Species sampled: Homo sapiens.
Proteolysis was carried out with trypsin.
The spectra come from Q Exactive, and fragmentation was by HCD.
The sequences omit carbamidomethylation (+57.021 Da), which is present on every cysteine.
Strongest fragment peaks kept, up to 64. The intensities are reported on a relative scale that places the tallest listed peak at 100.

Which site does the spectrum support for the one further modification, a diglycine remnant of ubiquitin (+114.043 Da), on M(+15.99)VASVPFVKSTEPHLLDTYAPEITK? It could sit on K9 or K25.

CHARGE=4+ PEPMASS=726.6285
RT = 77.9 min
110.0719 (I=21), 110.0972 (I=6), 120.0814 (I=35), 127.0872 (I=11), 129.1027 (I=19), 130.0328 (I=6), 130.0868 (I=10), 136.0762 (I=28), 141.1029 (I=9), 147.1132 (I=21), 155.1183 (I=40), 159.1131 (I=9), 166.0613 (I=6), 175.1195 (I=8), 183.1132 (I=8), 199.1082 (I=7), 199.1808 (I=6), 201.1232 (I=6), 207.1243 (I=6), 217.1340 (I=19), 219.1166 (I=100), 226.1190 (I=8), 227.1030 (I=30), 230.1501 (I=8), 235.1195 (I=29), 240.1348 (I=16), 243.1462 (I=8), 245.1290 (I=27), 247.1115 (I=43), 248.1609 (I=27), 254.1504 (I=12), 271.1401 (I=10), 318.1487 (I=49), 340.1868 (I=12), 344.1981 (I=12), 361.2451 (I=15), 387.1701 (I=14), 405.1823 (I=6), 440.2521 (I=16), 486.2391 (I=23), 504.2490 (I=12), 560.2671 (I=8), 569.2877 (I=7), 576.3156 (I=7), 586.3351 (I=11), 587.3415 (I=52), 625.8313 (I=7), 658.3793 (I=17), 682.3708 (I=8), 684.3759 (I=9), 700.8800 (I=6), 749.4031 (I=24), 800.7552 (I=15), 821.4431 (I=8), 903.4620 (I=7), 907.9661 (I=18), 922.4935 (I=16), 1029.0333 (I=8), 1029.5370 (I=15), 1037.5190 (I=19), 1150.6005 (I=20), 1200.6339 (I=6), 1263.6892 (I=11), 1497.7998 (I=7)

K9 is the modified position, so the peptide reads M(+15.99)VASVPFVK(+114.04)STEPHLLDTYAPEITK. What is seen for y2 at 248.1609, y5 at 587.3415 and y13^2+ at 749.4031 fits K9 and does not fit K25.

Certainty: 99%
Ions assigned: 147.11 y1, 248.16 y2, 361.25 y3, 587.34 y5, 658.38 y6, 821.44 y7, 922.49 y8, 1037.52 y9, 1150.60 y10, 1263.69 y11, 700.88 y12^2+, 1497.80 y13, 749.40 y13^2+, 907.97 y16^2+, 1029.03 y17^2+, 1200.63 y20^2+, 800.76 y20^3+, 247.11 b2, 318.15 b3, 405.18 b4, 504.25 b5, 129.10 y1-18, 130.09 y1-17, 230.15 y2-18, 183.11 b2-64, 254.15 b3-64, 387.17 b4-18, 440.25 b5-64, 486.24 b5-18, 684.38 b7-64, 219.12 a2, 199.11 int. EP-28, 207.12 int. PH-28, 217.13 int. PF-28, 227.10 int. EP, 235.12 int. PH, 245.13 int. PF, 340.19 int. PEI, 344.20 int. VPF, 560.27 int. K(+114.04)STE, 576.32 int. FVK(+114.04)S, 586.34 int. PFVK(+114.04), 110.07 imm. H, 120.08 imm. F, 136.08 imm. Y, 1029.54 y17^2+ 13C